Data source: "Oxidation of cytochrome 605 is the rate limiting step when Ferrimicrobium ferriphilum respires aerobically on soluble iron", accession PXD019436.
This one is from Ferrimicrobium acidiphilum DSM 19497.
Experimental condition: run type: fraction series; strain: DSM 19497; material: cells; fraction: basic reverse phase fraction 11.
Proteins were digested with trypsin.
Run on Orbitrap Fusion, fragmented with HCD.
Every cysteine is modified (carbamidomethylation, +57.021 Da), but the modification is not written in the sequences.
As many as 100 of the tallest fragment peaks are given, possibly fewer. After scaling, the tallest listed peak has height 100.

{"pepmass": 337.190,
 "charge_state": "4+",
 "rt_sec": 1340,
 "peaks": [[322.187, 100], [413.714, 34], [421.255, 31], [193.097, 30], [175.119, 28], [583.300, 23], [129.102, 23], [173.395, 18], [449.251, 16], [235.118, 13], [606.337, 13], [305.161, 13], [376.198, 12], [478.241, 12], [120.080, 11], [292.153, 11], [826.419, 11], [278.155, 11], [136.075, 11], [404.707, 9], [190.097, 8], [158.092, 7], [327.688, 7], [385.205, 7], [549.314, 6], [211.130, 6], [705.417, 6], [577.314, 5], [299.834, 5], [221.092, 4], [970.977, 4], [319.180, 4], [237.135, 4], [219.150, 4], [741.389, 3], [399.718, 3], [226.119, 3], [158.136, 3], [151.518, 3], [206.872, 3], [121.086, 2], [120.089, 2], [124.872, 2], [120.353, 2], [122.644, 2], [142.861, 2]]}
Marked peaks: y1 at 175.119, y2 at 322.187, y3 at 421.255, y3(2+) at 211.130, b2 at 221.092, b5 at 583.300, b5(2+) at 292.153, b7(2+) at 385.205, b8 at 826.419, b8(2+) at 413.714, y1-NH3 at 158.092, y2-NH3 at 305.161, b7-H2O(2+) at 376.198, b8-H2O(2+) at 404.707, b11-H2O(2+) at 577.314, a2 at 193.097, precursor(3+) at 449.251, PH internal at 235.118, HV internal at 237.135, PHVSG internal at 478.241, imm. F at 120.080, imm. Y at 136.075, imm. F M+1 at 121.086
Proposed peptide: GYKPHVSGVVFR (99%)
Elemental formula: C63H96N18O15
Calculated mass: 1344.7303 Da
Explained intensity: 75%
Cleavages seen: 7 of 11
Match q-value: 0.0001
Source protein: Heme-binding protein A (hbpA, A0A0D8FTQ9)
Species: Ferrimicrobium acidiphilum
Precursor neutral mass: 1344.731 Da